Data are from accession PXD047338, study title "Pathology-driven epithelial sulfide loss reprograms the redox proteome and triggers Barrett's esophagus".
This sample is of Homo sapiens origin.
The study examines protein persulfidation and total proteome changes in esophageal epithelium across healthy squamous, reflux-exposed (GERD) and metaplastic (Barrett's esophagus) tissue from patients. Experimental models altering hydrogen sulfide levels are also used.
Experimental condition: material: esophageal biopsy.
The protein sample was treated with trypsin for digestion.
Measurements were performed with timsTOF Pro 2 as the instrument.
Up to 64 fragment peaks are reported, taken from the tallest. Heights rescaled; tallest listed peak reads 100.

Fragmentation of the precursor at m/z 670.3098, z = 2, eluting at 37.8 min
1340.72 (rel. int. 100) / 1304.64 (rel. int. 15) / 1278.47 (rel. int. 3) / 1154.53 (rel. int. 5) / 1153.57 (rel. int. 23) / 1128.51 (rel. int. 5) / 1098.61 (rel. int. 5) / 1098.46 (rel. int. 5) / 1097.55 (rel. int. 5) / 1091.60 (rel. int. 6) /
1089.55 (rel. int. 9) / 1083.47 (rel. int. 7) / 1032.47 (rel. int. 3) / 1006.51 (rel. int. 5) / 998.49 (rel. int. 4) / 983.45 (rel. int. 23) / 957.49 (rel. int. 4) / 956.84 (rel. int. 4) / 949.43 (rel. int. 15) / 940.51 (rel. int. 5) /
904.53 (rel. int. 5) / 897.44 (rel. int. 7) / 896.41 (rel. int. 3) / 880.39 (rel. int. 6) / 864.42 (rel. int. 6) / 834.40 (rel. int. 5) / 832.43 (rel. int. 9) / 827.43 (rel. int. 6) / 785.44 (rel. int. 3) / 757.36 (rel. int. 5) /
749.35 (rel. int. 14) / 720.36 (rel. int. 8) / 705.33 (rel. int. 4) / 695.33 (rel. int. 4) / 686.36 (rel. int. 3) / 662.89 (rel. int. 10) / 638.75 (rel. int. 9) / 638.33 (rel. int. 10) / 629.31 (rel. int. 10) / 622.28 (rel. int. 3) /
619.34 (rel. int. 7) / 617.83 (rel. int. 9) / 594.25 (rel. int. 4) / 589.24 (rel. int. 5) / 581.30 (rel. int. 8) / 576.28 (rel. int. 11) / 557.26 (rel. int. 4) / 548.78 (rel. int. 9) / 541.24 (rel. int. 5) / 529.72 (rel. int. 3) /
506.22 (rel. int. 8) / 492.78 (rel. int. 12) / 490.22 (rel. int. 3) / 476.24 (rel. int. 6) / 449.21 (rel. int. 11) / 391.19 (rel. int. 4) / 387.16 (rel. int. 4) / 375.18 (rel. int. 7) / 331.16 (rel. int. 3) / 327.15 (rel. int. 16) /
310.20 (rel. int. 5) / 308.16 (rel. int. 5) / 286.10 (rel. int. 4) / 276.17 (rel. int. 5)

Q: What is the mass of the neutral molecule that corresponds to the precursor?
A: The m/z less the proton mass (1.00728), all multiplied by 2, is 1338.605 Da.

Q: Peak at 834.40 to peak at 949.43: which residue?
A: The difference is 115.03, which corresponds to aspartate (D), residue mass 115.03.

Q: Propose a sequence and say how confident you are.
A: DAGLSFKDDM(+15.99)PK
Estimated probability: 99%
Other candidates: none found

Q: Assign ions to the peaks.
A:
y3 391.19
y4 506.22
y6 749.35
y6++ 375.18
y7 896.41
y8 983.45
y9++ 548.78
y10 1153.57
b8 834.40
b9 949.43
y5-CH4SO 557.26

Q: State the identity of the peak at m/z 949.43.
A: The peak at m/z 949.43 is assigned to b9, which represents the first 9 residues (DAGLSFKDD), charge 1+.

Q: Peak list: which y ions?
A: y3, y4, y6, y7, y8, y9 and y10.

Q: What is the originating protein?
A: Pre-mRNA-splicing factor RBM22 (RBM22, Q9NW64), residues 98 to 109.